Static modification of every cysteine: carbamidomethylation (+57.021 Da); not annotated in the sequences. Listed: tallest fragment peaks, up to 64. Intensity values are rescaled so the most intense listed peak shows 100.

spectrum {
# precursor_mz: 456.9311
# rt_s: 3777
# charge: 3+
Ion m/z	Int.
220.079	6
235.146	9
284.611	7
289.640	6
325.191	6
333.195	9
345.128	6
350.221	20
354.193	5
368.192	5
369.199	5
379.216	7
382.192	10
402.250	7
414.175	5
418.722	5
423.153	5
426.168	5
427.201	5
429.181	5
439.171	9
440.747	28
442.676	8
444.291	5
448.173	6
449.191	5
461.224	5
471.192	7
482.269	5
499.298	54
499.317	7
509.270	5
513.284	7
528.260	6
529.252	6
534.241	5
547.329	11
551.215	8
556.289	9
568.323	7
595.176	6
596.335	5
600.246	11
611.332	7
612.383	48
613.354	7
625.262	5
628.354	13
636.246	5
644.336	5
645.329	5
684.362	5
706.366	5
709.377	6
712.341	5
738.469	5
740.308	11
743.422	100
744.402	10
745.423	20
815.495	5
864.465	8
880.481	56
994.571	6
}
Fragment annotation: y3 at 402.250; y4 at 499.298; y5 at 612.383; y6 at 743.422; y7 at 880.481; y7 2+ at 440.747; y10 2+ at 628.354; y4-NH3 at 482.269; internal VIH at 350.221; internal IHM at 382.192; internal YVIH at 513.284
Call: LYVIHMLPNLR
Reliability: high, 99%
Modifications: none
Formula: C64H105N17O14S
Precursor mass error: -2.4 ppm
Share of listed intensity explained: 50%
Bond coverage: 6 of 10
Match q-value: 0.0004
Order not shown by the fragments: Y2-I4, N9-R11

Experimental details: The sample under study is from Adineta vaga. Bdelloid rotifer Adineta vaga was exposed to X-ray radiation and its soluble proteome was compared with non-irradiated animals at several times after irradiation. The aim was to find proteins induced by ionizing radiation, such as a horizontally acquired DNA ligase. Sample conditions: material: whole animal soluble protein extract. Digestion: trypsin. What were the spectra measured on? timsTOF Pro.